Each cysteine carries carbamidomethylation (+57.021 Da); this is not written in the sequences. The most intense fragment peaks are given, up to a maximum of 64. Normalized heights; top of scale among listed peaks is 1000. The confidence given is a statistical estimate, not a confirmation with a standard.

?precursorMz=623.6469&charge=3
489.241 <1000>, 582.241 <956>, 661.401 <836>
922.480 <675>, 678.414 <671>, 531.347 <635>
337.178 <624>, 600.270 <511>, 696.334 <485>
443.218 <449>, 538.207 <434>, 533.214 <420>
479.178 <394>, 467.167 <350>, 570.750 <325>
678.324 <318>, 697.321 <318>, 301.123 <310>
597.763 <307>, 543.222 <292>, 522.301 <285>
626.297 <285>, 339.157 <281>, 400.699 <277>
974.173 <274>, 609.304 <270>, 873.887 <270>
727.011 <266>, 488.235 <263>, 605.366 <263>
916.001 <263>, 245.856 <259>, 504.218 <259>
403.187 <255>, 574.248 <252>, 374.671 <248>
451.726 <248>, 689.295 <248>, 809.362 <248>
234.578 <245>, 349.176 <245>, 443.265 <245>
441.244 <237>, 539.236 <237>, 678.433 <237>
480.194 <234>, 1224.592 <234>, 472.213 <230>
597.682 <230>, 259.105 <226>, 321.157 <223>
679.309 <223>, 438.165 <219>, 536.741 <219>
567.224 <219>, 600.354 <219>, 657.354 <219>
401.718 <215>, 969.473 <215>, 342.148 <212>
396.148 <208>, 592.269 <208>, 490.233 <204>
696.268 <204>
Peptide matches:
- NKDNQISFDEFLSIAK (highly likely)
PTMs: none | Formula: C83H129N21O28 | Theoretical neutral mass: 1867.9316 Da | Precursor error: -6.8 ppm | Explained intensity: 19% | Bonds covered: 6 of 15 | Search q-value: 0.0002 | Observed mass: 1867.919 Da | Residues whose order the peaks leave open: N1-N4, I6-S7, D9-E10, L12-K16
Interpreted peaks: 531.347 is y5; 678.414 is y6; 922.480 is y8; 472.213 is b4; 600.270 is b5; 400.699 is b7^2; 696.334 is b6-NH3; 479.178 is int SFDE

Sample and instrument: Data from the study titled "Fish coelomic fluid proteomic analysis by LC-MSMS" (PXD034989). Digestion: trypsin. Analysis was carried out on timsTOF Pro.